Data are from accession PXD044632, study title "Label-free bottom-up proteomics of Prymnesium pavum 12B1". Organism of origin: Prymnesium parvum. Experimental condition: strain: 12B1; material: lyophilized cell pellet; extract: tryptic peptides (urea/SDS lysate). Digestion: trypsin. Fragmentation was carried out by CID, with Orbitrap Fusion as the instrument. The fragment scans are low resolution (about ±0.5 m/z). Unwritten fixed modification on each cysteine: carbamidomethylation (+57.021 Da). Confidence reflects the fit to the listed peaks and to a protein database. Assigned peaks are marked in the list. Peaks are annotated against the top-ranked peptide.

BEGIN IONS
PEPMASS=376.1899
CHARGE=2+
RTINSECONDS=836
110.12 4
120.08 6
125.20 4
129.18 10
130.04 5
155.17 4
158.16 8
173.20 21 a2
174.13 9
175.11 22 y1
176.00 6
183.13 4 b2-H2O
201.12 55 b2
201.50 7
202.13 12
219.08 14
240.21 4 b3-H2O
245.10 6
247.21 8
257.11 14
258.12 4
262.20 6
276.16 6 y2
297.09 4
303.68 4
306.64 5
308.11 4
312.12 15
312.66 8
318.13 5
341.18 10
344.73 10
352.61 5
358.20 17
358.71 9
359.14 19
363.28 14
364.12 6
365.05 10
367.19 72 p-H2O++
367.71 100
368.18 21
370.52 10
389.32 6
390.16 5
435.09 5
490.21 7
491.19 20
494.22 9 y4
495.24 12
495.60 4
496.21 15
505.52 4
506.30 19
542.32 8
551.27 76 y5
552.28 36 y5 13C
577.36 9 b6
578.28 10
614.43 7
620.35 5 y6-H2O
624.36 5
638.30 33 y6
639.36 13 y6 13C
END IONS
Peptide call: LSGSMTR (99%)
PTMs: none
Chemical formula: C29H54N10O11S
Bond coverage: 5 of 6
Protein: F-actin-capping protein subunit beta (AB1Y20_017676, A0AB34JP52)
Position in protein: 198-204
Organism: Prymnesium parvum
Order not fixed by the main ion series: S4-M5